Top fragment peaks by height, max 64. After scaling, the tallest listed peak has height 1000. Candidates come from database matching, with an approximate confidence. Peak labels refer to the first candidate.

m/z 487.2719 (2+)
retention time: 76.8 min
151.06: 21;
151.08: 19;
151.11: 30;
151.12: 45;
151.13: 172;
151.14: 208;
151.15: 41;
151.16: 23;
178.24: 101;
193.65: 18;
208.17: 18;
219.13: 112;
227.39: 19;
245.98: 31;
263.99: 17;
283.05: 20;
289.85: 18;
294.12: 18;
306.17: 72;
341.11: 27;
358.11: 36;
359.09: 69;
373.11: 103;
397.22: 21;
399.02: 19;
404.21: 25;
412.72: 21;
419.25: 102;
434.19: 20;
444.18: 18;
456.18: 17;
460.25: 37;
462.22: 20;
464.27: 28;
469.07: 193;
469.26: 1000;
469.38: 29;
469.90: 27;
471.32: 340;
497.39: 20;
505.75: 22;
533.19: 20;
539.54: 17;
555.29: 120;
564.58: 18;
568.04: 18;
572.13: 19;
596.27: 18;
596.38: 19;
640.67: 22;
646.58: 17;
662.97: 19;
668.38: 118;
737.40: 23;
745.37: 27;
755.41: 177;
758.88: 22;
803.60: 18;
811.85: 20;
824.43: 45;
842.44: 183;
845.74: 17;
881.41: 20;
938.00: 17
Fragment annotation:
219.13 y2
306.17 y3
419.25 y4
397.22 b3
555.29 b5
668.38 b6
755.41 b7
842.44 b8
737.40 b7-18
824.43 b8-18
Interpretation: LPWGTLSSL
Reliability: firm, 99%
Alternatives: none close
Mods: none
Formula: C46H72N10O13
Calculated mass: 972.5280 Da
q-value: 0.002
Precursor neutral mass: 972.529 Da

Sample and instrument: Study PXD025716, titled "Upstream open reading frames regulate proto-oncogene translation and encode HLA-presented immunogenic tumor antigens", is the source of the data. The sample originates from Homo sapiens. The peptides were analyzed without enzymatic digestion. Fragmentation was done with CID.